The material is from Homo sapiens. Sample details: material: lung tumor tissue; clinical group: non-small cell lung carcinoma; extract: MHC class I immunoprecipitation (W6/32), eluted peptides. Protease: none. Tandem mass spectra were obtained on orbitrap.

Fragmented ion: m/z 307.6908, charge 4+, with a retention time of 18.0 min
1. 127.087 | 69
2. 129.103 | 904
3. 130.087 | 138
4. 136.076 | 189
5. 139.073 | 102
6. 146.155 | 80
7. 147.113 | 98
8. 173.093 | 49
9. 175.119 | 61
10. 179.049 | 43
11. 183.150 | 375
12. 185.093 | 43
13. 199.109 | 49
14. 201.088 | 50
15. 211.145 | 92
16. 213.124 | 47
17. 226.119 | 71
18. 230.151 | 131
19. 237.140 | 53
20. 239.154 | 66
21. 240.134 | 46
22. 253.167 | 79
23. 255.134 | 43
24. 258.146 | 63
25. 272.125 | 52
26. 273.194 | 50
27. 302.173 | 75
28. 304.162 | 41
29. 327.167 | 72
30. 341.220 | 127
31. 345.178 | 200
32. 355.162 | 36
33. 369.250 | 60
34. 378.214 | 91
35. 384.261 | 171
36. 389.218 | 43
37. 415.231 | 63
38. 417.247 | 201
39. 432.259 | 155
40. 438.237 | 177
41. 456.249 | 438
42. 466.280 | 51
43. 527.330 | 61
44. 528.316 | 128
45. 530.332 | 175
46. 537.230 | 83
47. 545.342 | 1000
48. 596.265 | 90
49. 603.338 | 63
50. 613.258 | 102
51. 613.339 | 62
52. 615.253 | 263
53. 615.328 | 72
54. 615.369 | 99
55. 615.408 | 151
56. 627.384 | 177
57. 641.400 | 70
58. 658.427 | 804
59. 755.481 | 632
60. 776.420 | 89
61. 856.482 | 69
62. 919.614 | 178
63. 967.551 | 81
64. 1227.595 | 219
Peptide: KTKDPIIREK [98%]
Modified residues: none
Elemental formula: C54H98N16O16
Monoisotopic mass: 1226.7347 Da
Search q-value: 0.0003
Source protein: Armadillo repeat-containing X-linked protein 1 (ARMCX1, Q9P291)
Protein's organism: Homo sapiens
Precursor neutral mass: 1226.734 Da
Fragment annotation:
* 129.103 = y1-H2O
* 130.087 = y1-NH3
* 147.113 = y1
* 183.150 = int. PI-CO
* 211.145 = int. PI
* 213.124 = b2-NH3
* 230.151 = b2
* 237.140 = b4++
* 258.146 = y2-H2O
* 327.167 = int. TKD-H2O
* 341.220 = b3-NH3
* 345.178 = int. TKD
* 415.231 = y3-NH3
* 432.259 = y3
* 456.249 = b4-NH3
* 527.330 = y4-H2O
* 528.316 = y4-NH3
* 545.342 = y4
* 641.400 = y5-NH3
* 658.427 = y5
* 755.481 = y6